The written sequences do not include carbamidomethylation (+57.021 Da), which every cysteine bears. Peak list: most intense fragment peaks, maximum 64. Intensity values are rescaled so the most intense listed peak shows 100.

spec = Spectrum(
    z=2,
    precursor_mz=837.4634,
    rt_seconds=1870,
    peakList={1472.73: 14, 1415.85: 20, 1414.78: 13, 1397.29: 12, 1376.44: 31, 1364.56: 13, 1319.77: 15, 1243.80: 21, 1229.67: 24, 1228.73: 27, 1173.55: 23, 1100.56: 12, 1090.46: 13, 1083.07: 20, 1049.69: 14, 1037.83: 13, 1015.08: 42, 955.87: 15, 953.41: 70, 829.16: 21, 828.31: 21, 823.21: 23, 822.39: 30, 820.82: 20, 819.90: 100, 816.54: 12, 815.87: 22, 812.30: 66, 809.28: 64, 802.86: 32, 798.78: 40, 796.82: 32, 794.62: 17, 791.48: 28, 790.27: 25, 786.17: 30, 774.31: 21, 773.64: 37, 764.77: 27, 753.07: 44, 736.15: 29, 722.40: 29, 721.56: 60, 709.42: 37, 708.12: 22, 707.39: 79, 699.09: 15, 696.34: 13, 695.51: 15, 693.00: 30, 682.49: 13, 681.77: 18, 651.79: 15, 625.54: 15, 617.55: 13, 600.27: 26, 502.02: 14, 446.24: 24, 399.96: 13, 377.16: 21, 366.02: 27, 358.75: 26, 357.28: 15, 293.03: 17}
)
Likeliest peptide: RTVPLAAEDFKGQNK
Probability: 98%
Modified residues: none; Chemical formula: C73H120N22O23; Calculated monoisotopic mass: 1672.8897 Da; Precursor mass error: +13.5 ppm; Share of listed intensity explained: 24%; Bond coverage: 6 of 14; Observed mass: 1672.912 Da; Order not fixed by the main ion series: R1-V3, P4-A7, E8-D9, G12-Q13, N14-K15
Assignments:
- 446.24: y4
- 721.56: y6
- 357.28: b3
- 709.42: b7
- 953.41: b9
- 1100.56: b10
- 1228.73: b11
- 707.39: b13^2+
- 1090.46: y10-NH3
- 828.31: precursor-H2O^2+
- 722.40: y6 13C
- 1229.67: b11 13C

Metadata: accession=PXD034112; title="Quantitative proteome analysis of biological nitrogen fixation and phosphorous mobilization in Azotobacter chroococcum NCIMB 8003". Recorded for this sample: organism: Azotobacter chroococcum; strain: NCIMB 8003; material: cells. The digest was prepared with trypsin. Acquisition: CID on Orbitrap Fusion. Fragment tolerance: 0.5 m/z.